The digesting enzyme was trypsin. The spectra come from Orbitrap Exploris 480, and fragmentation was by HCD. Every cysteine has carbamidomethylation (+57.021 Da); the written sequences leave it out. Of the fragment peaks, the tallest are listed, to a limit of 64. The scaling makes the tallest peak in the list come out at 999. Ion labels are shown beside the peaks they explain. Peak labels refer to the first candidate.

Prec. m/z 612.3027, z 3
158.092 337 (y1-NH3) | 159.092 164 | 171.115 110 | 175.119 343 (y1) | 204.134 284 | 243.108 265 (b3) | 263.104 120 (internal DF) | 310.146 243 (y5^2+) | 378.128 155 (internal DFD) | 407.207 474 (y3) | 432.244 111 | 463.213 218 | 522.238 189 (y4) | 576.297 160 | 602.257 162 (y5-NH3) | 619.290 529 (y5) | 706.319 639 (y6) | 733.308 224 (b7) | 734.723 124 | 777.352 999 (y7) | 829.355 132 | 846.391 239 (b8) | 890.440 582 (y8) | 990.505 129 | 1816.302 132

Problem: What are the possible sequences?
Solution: AGNLDFDIVIASPDTMR [almost certain]